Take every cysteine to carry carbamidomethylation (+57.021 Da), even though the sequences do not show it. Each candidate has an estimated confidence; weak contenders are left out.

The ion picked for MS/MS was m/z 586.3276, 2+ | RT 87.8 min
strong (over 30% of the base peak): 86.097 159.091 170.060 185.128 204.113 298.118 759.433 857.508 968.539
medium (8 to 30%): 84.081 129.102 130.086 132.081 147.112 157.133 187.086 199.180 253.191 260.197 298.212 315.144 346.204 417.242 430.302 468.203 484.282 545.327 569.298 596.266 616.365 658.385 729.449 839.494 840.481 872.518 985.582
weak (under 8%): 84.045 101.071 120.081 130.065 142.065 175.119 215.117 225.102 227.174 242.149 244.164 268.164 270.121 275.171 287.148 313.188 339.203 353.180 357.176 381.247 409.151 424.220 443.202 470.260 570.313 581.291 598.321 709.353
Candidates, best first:
* WQQLADGLIK (confidence 99%)
PTMs: none; Formula: C54H86N14O15; Calculated monoisotopic mass: 1170.6397 Da; Share of listed intensity explained: 54%; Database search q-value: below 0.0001; From protein: N-acetylglucosamine-6-phosphate deacetylase (BATR1942_15410, A0ABM5M1L3); Residues: 164-173; Taxon: Bacillus atrophaeus; Residues the ladder does not order: W1-Q2, G7-L8
Marked peaks: imm Q-NH3 at 84.05; imm K-NH3 at 84.08; imm L/I at 86.10; imm Q at 101.07; y1-H2O at 129.10; y1-NH3 at 130.09; y1 at 147.11; imm W at 159.09; int LI-CO at 199.18; int LI at 227.17; int QL at 242.15; y2 at 260.20; a2 at 287.15; b2-NH3 at 298.12; int QLA at 313.19; b2 at 315.14; int LADG at 357.18; y4 at 430.30; b3 at 443.20; y9-H2O++ at 484.28; y5 at 545.33; y6 at 616.37; y7 at 729.45; y8-H2O at 839.49; y8-NH3 at 840.48; y8 at 857.51; y9-NH3 at 968.54
Likely interfering peptide: IALLTAGLAAQK, 2+, precursor 585.37. Ions: b2 at 185.13; y2 at 275.17; b3 at 298.21; y4 at 417.24; y7 at 658.39; y8 at 759.43; y9 at 872.52

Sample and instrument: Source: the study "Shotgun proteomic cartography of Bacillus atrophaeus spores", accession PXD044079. The sample derives from Bacillus atrophaeus ATCC 9372. Sample details: strain: ATCC 9372; material: spores; extract: SDS-PAGE single band, trypsin digest. For digestion, trypsin was used. Note that the instrument was Q Exactive HF.